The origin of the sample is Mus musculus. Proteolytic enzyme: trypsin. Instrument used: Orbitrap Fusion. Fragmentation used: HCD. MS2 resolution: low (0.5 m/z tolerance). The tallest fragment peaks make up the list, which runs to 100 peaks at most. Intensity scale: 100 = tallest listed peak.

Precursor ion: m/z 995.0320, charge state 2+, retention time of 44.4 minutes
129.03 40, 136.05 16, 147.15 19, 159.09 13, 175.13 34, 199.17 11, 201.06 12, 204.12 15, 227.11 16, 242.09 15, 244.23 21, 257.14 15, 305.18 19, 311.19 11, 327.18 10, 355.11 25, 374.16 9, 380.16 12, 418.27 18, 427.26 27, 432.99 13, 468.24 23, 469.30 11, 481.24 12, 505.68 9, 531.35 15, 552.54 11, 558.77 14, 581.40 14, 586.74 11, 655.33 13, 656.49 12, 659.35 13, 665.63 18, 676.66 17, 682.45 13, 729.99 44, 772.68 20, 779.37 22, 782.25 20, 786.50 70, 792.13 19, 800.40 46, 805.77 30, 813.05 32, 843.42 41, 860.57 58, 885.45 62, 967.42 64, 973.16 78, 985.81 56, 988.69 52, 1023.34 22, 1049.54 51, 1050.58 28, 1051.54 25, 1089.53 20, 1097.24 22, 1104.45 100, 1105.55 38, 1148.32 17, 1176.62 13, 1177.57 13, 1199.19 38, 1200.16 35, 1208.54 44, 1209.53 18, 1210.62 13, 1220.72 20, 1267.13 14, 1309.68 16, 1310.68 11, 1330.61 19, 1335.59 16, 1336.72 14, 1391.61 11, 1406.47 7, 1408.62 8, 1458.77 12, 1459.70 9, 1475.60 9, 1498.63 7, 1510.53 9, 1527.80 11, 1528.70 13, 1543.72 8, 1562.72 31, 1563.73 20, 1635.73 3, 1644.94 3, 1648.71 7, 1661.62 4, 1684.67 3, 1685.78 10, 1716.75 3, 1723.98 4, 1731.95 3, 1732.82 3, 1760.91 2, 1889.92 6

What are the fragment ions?
147.15 y1; 204.12 y2; 305.18 y3; 418.27 y4; 531.35 y5; 659.35 y6; 885.45 y8; 159.09 b2; 967.42 b8; 1104.45 b9; 1330.61 b11; 1458.77 b12; 729.99 b12^2+; 786.50 b13^2+; 1684.67 b14; 129.03 y1-H2O; 242.09 b3-H2O; 1543.72 a13; 985.81 parent-H2O^2+; 136.05 Imm-Y; 1105.55 b9 iso1; 1459.70 b12 iso1

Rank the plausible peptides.
1. TGTYRQLFHPEQLITGK: 99%

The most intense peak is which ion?
Ion: b9. m/z: 1104.45. Corresponds to the first 9 residues (TGTYRQLFH), charge 1+.

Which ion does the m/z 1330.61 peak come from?
The ion b11 gives the peak at m/z 1330.61; it corresponds to the first 11 residues (TGTYRQLFHPE), charge 1+.